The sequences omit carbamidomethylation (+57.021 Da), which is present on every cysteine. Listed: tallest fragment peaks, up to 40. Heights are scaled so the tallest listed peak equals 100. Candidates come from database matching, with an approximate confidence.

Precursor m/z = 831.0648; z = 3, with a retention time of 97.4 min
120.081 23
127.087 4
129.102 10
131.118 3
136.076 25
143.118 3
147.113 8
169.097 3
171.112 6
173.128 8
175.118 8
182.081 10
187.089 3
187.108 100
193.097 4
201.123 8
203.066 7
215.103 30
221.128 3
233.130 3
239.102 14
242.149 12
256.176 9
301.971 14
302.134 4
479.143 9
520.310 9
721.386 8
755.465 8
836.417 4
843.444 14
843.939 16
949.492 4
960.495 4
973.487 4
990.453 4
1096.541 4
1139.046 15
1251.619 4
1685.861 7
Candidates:
1. DVSDEM[Oxidation]IPHVQQFLDSNPYLK (probable)
PTMs: oxidation on M6
Elemental formula: C110H167N27O37S
Theoretical neutral mass: 2490.1737 Da
Precursor mass error: -0.4 ppm
Share of listed intensity explained: 68%
Backbone bonds with an ion: 9 of 20
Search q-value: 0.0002
Observed mass: 2490.173 Da
Residues the ladder does not order: D1-V2, D4-E5, M6-I7, P8-F13, S16-N17, P18-L20
Fragment matches: 147.113 -> y1 +K, 520.310 -> y4 +PYL, 721.386 -> y6 +SN, 836.417 -> y7 +D, 949.492 -> y8 +L, 1685.861 -> y14, 843.444 -> y14²⁺, 973.487 -> y16²⁺ +M[Oxidation]I, 1139.046 -> y19²⁺ +SDE, 215.103 -> b2 +DV, 302.134 -> b3 +S, 129.102 -> y1-H2O, 187.108 -> a2, 203.066 -> internal-SD, 479.143 -> internal-SDEM[Oxidation], 120.081 -> imm F, 136.076 -> imm Y, 843.939 -> y14²⁺ 13C

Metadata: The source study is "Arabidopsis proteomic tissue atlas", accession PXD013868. Organism of origin: Arabidopsis thaliana. Tissues homogenized, trypsin digested; full proteome fractionated by hydrophilic strong anion exchange (24 fractions), phosphopeptides IMAC-enriched and basic RP fractionated; native SEC (Superose 6, 80 fractions); DDA on Q Exactive HF. Sample conditions: strain: Columbia-0; genotype: wild type. Enzyme: trypsin. Measured on Q Exactive HF (HCD).